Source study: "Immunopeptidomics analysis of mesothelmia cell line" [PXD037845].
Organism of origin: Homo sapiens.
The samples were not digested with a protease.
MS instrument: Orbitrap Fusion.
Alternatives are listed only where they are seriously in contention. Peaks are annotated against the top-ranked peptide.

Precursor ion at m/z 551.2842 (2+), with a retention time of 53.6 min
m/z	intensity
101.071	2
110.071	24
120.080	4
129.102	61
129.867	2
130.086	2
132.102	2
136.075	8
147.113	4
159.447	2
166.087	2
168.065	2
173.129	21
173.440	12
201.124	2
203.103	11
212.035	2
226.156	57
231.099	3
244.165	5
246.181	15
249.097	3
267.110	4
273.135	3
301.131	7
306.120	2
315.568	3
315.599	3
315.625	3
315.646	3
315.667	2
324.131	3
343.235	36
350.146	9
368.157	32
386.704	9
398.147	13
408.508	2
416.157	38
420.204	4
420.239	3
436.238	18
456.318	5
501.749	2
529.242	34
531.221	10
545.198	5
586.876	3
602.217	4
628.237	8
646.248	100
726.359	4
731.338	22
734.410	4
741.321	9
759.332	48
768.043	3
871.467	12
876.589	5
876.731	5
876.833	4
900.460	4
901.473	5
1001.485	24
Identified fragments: y2 at 246.181 | y3 at 343.235 | y4 at 456.318 | y6 at 734.410 | y7 at 871.467 | y7^2 at 436.238 | b2 at 231.099 | b3 at 368.157 | b4 at 531.221 | b5 at 646.248 | b6 at 759.332 | b3-18 at 350.146 | b5-18 at 628.237 | b6-18 at 741.321 | a2 at 203.103 | a6 at 731.338 | internal-PK at 226.156 | internal-EH-18 at 249.097 | internal-EH at 267.110 | internal-HY-28 at 273.135 | internal-HY at 301.131 | internal-HYD at 416.157 | internal-HYDI at 529.242 | internal-EHYD at 545.198 | imm H at 110.071 | imm Y at 136.075
Putative peptide: TEHYDIPKV (very high, 99%)
Modifications: none
Formula: C50H76N12O16
Backbone bonds with an ion: 6 of 8
Protein: Protein FAM32A (FAM32A, Q9Y421)
Residues: 100-108
Protein's organism: Homo sapiens